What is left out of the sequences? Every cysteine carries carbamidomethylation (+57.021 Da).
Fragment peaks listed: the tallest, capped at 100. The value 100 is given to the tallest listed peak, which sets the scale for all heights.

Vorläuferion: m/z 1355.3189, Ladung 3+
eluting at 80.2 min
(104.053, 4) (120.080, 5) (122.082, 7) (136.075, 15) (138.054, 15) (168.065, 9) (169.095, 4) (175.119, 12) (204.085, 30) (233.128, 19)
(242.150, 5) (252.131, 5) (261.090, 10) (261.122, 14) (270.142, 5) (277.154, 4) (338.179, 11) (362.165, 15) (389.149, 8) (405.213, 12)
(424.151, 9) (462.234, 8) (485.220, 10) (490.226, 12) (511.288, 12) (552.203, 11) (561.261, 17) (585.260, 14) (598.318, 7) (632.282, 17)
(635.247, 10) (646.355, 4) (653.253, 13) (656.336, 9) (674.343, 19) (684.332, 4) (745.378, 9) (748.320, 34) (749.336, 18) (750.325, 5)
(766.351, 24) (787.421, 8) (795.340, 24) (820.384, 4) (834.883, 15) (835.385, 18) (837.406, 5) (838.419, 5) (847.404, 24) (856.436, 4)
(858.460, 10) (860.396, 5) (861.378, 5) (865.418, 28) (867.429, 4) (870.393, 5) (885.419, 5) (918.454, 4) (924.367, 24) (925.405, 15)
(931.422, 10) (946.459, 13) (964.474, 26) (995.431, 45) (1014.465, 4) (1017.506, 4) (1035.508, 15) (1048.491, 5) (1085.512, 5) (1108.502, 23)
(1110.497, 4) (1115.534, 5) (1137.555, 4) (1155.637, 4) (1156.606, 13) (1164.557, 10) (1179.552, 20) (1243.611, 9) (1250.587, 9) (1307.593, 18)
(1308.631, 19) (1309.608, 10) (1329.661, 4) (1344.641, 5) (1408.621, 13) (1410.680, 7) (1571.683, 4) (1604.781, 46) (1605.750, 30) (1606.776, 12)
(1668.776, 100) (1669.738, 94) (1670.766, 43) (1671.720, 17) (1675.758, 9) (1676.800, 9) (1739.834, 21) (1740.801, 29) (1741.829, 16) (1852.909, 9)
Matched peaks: 1668.776 = y14; 995.431 = y7; 748.320 = b7-H2O; 865.418 = b8; 964.474 = b9; 795.340 = y5; 847.404 = b8-H2O; 766.351 = b7; 1108.502 = y8; 1739.834 = y15; 1179.552 = y9; 233.128 = internal PY-CO; 1307.593 = y11; 835.385 = y14++ iso1; 632.282 = y4; 561.261 = internal PYTGAA; 136.075 = Y immonium; 1035.508 = b10; 834.883 = y14++; 261.122 = internal PY; 653.253 = b6; 946.459 = b9-H2O; 175.119 = y1; 511.288 = internal PATLQ; 490.226 = internal PYTGA; 405.213 = internal LQY; 338.179 = y2; 552.203 = b5; 1164.557 = b11; 261.090 = internal ME; 485.220 = y3; 931.422 = y7-CH4SO; 635.247 = b6-H2O; 1250.587 = y10; 1243.611 = y11-CH4SO; 424.151 = internal MEY; 1852.909 = y16; 389.149 = b4; 270.142 = internal PAT; 242.150 = internal LQ; 860.396 = y6-CH4SO; 120.080 = F immonium; 870.393 = y15++; 1017.506 = b10-H2O; 169.095 = internal PA; 104.053 = M immonium; 918.454 = y16-NH3++; 277.154 = internal YL
Putative peptide: GAMEYTIVVAETADSPATLQYLAPYTGAALAEYFM[Oxidation]YR
Est. probability: 99%
PTMs: oxidation on M35; Molecular formula: C185H275N41O58S2; Monoisotopic mass: 4062.9271 Da; Mass error: +1.9 ppm; Intensity explained: 53%; Bonds covered: 21 of 36; Observed mass: 4062.935 Da; Order taken from the database: G1-E4, T12-Y21, P24-T26, A31-E32

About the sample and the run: Taxon: Arabidopsis thaliana. The sample: strain: Col-0; material: seedling nuclei; time: 15-day-old seedlings; medium: MS medium with 1% sucrose; extract: nuclear protein extract. Digested with trypsin. Data were collected on Q Exactive Plus.